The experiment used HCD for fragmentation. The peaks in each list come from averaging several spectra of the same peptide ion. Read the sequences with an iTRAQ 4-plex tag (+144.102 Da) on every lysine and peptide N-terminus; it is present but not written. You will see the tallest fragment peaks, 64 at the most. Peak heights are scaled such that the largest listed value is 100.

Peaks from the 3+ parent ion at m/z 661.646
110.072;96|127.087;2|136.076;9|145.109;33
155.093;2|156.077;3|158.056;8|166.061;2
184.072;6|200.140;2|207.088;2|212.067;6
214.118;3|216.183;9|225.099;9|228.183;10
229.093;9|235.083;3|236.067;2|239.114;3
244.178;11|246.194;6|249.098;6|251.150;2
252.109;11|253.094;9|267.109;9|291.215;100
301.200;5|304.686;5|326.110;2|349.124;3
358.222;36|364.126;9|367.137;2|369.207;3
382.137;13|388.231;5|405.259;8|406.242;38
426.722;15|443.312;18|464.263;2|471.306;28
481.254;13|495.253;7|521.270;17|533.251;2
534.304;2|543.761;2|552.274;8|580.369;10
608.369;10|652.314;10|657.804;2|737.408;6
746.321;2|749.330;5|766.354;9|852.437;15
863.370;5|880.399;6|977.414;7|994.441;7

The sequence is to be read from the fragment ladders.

The precursor, m/z 661.646 with charge state 3+, has neutral mass 1981.916 Da.

y ions read from the C-terminal end; the starting point is water plus a proton (19.018):
y1 291.215: +272.197 = K(+144.10)
y2 406.242: +115.027 = D
y3 521.270: +115.028 = D
y4 652.314: +131.044 = M
y5 766.354: +114.040 = N
y6 880.399: +114.045 = N
y7 994.441: +114.042 = N
Last y -> MH+ (whole peptide): 988.48 = an unassigned stretch

b ladder from the N-terminus, baseline proton = 1.007:
b1 244.178: +243.171 = V with the terminal +144.10
b2 358.222: +114.044 = N
b3 471.306: +113.084 = L/I
b4 608.369: +137.063 = H
b5 737.408: +129.039 = E
b6 852.437: +115.029 = D

Across the two ladders, b 852.437 to the complement of y 994.441: 137.05 = H

Spectrum assigned to VNIHEDHNNNMDDK (calc. 1981.916 Da). The steps do not tell L from I, so the letters chosen there are not shown by the ladders.

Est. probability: 0.99
Matched peaks: 110.072 = immonium H, 145.109 = whole tag, 216.183 = a1, 225.099 = DH-CO internal, 229.093 = NN internal, 239.114 = HE-CO internal, 244.178 = b1, 249.098 = HE-H2O internal, 251.150 = IH internal, 252.109 = HN internal, 253.094 = DH internal, 267.109 = HE internal, 291.215 = y1, 304.686 = b4++, 358.222 = b2, 364.126 = HED-H2O internal, 367.137 = DHN internal, 369.207 = b5++, 382.137 = HED internal, 388.231 = y2-H2O, 406.242 = y2, 426.722 = b6++, 443.312 = a3, 471.306 = b3, 495.253 = b7++, 521.270 = y3, 543.761 = b8-NH3++, 552.274 = b8++, 580.369 = a4, 608.369 = b4, 652.314 = y4, 657.804 = b10-NH3++, 737.408 = b5, 749.330 = y5-NH3, 766.354 = y5, 852.437 = b6, 863.370 = y6-NH3, 880.399 = y6, 977.414 = y7-NH3, 994.441 = y7